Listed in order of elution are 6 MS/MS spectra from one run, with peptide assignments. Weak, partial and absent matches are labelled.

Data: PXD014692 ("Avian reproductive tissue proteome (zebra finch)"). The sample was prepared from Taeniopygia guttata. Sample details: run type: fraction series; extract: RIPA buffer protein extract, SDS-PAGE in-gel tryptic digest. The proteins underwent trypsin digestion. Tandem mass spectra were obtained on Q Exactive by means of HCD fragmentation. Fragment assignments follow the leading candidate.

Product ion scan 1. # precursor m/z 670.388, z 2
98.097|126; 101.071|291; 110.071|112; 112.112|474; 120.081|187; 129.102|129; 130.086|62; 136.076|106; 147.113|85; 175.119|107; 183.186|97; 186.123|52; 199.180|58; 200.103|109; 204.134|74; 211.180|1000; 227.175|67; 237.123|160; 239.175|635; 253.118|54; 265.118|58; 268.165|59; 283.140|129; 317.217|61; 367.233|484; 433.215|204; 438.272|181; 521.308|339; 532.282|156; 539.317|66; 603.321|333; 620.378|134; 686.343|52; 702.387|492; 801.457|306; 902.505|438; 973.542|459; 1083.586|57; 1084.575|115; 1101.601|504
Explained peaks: y1 +R = 175.119; y5 = 433.215; y6 +V = 532.282; y7 +A = 603.321; y8 +V = 702.387; y9 +V = 801.457; y10 +T = 902.505; y11 +A = 973.542; y12 +Q = 1101.601; b2 +(+26)-VL = 239.175; b3 +Q = 367.233; b4 +A = 438.272; b5 +T = 539.317; y12-H2O = 1083.586; y12-NH3 = 1084.575; b5-H2O = 521.308; b6-H2O = 620.378; a1 = 98.097; a2 = 211.180; int(QA) = 200.103; imm. Q = 101.071
Best match: (+26)-VLQATVVAVGSGGR
Probability: 80%
Close rivals: none in contention

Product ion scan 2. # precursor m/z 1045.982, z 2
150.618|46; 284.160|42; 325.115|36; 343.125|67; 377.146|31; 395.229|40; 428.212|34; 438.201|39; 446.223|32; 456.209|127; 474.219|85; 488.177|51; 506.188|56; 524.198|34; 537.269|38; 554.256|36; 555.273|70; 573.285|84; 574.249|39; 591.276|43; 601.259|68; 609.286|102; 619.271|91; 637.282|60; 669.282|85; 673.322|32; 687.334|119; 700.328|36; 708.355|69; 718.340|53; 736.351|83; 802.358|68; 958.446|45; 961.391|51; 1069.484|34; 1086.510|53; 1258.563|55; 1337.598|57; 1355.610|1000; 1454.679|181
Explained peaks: y3 +TFK = 395.229; y5 +YE = 687.334; y6 +D = 802.358; y8 +GV = 958.446; y9 +Q = 1086.510; y11 +GD = 1258.563; y12 +P = 1355.610; y13 +V = 1454.679; b5 = 524.198; b6 +I = 637.282; b7 +V = 736.351; y9-NH3 = 1069.484; y12-H2O = 1337.598; b5-H2O = 506.188; b6-H2O = 619.271; b7-H2O = 718.340; a6 = 609.286; a7 = 708.355; int(PGDQGV) = 554.256
Best match: YN(deam)GSTIVPGDQGVDYETFK
Probability: 95%
Close rivals: none in contention
Formula: C93H135N21O34 | Share of listed intensity explained: 66% | Protein's organism: Taeniopygia guttata

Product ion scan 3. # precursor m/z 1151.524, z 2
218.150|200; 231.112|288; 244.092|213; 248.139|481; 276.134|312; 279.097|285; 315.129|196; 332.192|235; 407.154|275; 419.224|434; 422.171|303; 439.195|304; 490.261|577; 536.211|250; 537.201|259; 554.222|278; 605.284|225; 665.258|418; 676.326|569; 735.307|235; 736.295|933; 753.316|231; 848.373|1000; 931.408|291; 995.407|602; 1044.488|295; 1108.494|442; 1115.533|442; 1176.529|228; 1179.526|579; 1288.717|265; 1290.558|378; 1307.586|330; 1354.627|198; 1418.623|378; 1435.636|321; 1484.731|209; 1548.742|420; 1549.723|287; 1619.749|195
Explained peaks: y2 +AK = 218.150; y3 +N = 332.192; y4 +S = 419.224; y5 +A = 490.261; y6 +D = 605.284; y7 +A = 676.326; y9 +GD = 848.373; y10 +M(ox) = 995.407; y11 +L = 1108.494; y12 +A = 1179.526; y13 +Q = 1307.586; y14 +Q = 1435.636; y15 +L = 1548.742; y16 +A = 1619.749; b2 +QF = 276.134; b3 +Y = 439.195; b4 +D = 554.222; b6 +QA = 753.316; y10-CH4SO = 931.408; y11-CH4SO = 1044.488; y12-CH4SO = 1115.533; y13-NH3 = 1290.558; y14-NH3 = 1418.623; y15-CH4SO = 1484.731; b3-NH3 = 422.171; b4-H2O = 536.211; b4-NH3 = 537.201; b5-NH3 = 665.258; b6-H2O = 735.307; b6-NH3 = 736.295; b10-NH3 = 1176.529; a2 = 248.139; int(DQ) = 244.092; int(YD) = 279.097; int(DQA) = 315.129; int(YDQ) = 407.154
Best match: QFYDQALQQALM(ox)GDADASNAK via the M+1 peak
Probability: 99%
Close rivals: none in contention
Formula: C97H149N27O36S | Share of listed intensity explained: 93% | Protein's organism: Taeniopygia guttata

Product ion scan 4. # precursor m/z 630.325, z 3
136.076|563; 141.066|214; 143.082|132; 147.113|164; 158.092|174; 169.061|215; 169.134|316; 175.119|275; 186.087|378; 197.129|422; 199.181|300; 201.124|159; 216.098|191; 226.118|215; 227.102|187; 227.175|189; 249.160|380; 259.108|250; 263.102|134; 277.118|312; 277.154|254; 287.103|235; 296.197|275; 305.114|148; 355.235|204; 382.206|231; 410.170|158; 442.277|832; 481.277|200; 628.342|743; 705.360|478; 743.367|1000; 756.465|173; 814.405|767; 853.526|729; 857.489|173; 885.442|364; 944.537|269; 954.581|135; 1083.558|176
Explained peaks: y1 +R = 175.119; y4 +PLG = 442.277; y7 +N(deam)GE = 743.367; y8 +A = 814.405; y9 +A = 885.442; b2 +AN = 186.087; b4 +PV = 382.206; b5 +V = 481.277; b6 +F = 628.342; b2-NH3 = 169.061; a2 = 158.092; int(AA) = 143.082; int(PV-CO) = 169.134; int(PV) = 197.129; int(EP) = 227.102; int(FD) = 263.102; int(PVV) = 296.197; int(FFD) = 410.170; int(PVVFFD) = 705.360
Best match: ANPVVFFDIAAN(deam)GEPLGR via the M+1 peak
Probability: 80%
Close rivals: none in contention

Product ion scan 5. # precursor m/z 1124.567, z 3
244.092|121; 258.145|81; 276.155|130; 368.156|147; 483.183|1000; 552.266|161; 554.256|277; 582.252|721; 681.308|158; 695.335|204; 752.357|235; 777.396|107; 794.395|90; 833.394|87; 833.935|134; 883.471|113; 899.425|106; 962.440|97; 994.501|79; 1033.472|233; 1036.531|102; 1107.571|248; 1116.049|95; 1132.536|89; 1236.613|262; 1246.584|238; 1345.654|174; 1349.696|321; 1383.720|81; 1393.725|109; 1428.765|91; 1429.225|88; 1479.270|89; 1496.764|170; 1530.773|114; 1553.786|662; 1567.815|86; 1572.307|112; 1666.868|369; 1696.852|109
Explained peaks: y8 = 833.394; y9 +E = 962.440; y10 +A = 1033.472; y11 +V = 1132.536; y12 +N = 1246.584; y13 +V = 1345.654; y15 +GK = 1530.773; y19++ = 994.501; y21++ +LI = 1107.571; y25++ = 1393.725; y26++ +A = 1429.225
Best match: VQWTAEEK(cm)QLITGLWGKVNVAEC(cam)GGEALAR
Probability: 35%
Close rivals: none in contention

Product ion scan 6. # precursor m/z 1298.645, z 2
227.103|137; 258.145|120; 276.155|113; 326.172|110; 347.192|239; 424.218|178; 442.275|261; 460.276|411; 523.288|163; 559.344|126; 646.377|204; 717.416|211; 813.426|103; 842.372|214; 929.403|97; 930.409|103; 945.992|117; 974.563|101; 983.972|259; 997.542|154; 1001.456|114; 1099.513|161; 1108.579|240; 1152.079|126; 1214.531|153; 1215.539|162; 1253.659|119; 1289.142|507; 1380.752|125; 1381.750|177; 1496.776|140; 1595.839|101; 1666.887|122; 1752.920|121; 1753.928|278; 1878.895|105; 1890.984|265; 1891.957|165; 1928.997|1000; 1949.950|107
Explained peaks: y2 +EK = 276.155; y3 +A = 347.192; y4 +L = 460.276; y5 +V = 559.344; y6 +S = 646.377; y7 +A = 717.416; y13 = 1380.752; y17 = 1752.920; b7 = 842.372; b8 +S = 929.403; b10 +AV = 1099.513; b11 +D = 1214.531; y2-H2O = 258.145; precursor-NH3++ = 1289.142; int(PEV) = 326.172; b8 M+1 = 930.409; b11 M+1 = 1215.539; y13 M+1 = 1381.750; y17 M+1 = 1753.928
Best match: EYSPEVHSAVDKFMSAVASVLAEK via the M+2 peak
Probability: 90%
Close rivals: none in contention
Formula: C115H180N28O38S | Share of listed intensity explained: 47% | Protein's organism: Taeniopygia guttata